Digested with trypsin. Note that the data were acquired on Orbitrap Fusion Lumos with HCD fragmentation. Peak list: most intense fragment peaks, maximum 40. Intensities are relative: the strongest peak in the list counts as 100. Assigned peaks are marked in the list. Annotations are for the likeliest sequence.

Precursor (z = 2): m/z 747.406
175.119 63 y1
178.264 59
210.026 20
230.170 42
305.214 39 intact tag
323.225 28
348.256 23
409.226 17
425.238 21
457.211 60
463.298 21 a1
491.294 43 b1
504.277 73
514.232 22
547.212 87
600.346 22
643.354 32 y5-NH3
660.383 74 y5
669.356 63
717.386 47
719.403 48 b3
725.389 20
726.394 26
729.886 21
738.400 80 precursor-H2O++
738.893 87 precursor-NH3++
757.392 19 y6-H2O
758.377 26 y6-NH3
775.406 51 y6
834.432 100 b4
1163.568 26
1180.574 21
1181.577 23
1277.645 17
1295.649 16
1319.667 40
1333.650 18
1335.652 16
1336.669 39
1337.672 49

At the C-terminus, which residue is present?
Arginine [R].

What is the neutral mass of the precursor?
In daltons, 1492.797, from (m/z − 1.00728) × 2.

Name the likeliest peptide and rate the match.
(tmtpro)-WIDDVRTER
Posterior probability: 0.98

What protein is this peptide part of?
Ras-related protein Rab-6A (Rab6a, P35279), residues 107 to 115 (other genes whose proteins hold it: 1).

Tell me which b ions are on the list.
b1, b3 and b4.

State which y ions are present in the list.
y1, y5 and y6.

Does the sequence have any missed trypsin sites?
1, after R6.